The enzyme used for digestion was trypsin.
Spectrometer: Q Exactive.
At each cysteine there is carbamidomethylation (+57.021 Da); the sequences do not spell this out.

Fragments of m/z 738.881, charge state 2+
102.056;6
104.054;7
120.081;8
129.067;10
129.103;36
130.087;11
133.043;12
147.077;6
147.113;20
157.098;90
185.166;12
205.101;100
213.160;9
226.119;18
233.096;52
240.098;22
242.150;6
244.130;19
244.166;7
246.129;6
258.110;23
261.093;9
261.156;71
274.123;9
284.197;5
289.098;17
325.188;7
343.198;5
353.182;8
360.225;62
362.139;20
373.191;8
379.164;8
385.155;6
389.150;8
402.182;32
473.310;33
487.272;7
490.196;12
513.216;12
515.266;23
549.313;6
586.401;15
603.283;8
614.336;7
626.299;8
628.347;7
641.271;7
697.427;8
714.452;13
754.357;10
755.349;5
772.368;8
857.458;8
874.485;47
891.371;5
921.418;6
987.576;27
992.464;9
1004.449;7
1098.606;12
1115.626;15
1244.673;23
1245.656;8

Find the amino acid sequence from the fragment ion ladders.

With a charge of 2+, the precursor at m/z 738.881 amounts to 1475.747 Da as a neutral molecule.

Start at 19.018 (water plus a proton) and follow the y series from the C-terminus:
y1 147.113: +128.095 = K
y2 261.156: +114.043 = N
y3 360.225: +99.069 = V
y4 473.310: +113.085 = L/I
y6 714.452: +241.142 = possibly L/I + Q
y7 874.485: +160.033 = C(+57.02)
y8 987.576: +113.091 = L/I
y9 1115.626: +128.050 = Q
y10 1244.673: +129.047 = E
MH+ exceeds the last y ion by 232.08, corresponding to possibly M + T

Start at 1.007 (a proton) and follow the b series from the N-terminus:
b2 233.096: +232.089 = possibly M + T
b3 362.139: +129.043 = E
b4 490.196: +128.057 = Q
b5 603.283: +113.087 = L/I
b7 891.371: +288.088 = possibly C(+57.02) + Q
b8 1004.449: +113.078 = L/I

Joining the ladders at b 891.371 and y 714.452: 128.06 = Q

Sequence with mass gaps: [232.089]EQLCQLLVNK. L stands for leucine or isoleucine, which have the same mass.

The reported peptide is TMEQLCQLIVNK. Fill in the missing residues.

232.089 Da is TM, whose residues add up to 232.088.
Total: 1475.748 Da calculated, 1475.747 Da from the precursor.

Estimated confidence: 99%
Ions assigned: immonium E = 102.056, immonium M = 104.054, y1-H2O = 129.103, y1-NH3 = 130.087, immonium C(cam) = 133.043, y1 = 147.113, internal IV-CO = 185.166, a2 = 205.101, internal IV = 213.160, b2 = 233.096, internal EQ-H2O = 240.098, internal QL = 242.150, y2-NH3 = 244.130, internal LC-CO = 246.129, internal EQ = 258.110, internal ME = 261.093, y2 = 261.156, internal LC = 274.123, internal CQ = 289.098, y3-NH3 = 343.198, y3 = 360.225, b3 = 362.139, internal MEQ = 389.150, internal QLC = 402.182, y4 = 473.310, b4 = 490.196, internal LCQL = 515.266, b5 = 603.283, y6-NH3 = 697.427, y6 = 714.452, y7-NH3 = 857.458, y7 = 874.485, b7 = 891.371, y8 = 987.576, b8 = 1004.449, y9-NH3 = 1098.606, y9 = 1115.626, y10 = 1244.673